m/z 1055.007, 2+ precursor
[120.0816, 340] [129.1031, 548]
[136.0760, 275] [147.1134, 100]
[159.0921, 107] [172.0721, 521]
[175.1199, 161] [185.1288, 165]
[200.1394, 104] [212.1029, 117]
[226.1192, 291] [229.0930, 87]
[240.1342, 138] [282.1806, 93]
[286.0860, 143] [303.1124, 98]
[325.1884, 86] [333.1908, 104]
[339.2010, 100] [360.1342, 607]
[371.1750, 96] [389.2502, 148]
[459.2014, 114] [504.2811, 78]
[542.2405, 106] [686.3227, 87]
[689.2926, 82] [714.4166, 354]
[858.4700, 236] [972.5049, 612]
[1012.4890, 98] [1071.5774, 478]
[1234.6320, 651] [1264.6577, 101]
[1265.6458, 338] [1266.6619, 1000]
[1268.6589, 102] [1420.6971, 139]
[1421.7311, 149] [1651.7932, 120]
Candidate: (+43.01)-QMGVTEWYVNGSPIDTLR, 90%
PTMs: carbamylation on the N-terminus; Molecular formula: C92H141N25O30S; Monoisotopic mass: 2107.9997 Da; Backbone bonds with an ion: 13 of 17; Protein match: Protein Wiz (WIZ, O95785); Protein's organism: Homo sapiens; Neutral mass: 2107.999 Da
Fragment ions: {"imm(Y)": 136.0760, "imm(W)": 159.0921, "b1+": 172.0721, "y1+": 175.1199, "b2-NH3+": 286.0860, "b2+": 303.1124, "b3+": 360.1342, "y3+": 389.2502, "b4+": 459.2014, "y4+": 504.2811, "b5-H2O+": 542.2405, "b6+": 689.2926, "y6+": 714.4166, "y8+": 858.4700, "y9+": 972.5049, "y10+": 1071.5774, "y11+": 1234.6320}

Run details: The sample analysed here came from Homo sapiens. Conditions of this sample: strain: MCF7; material: whole cell lysate; extract: affinity pull-down on immobilised UNC0965 (biotinylated UNC0638). Proteins were proteolysed with trypsin. The instrument in this experiment was Q Exactive. Fragment m/z values are singly charged equivalents where a charge could be assigned, and as recorded otherwise.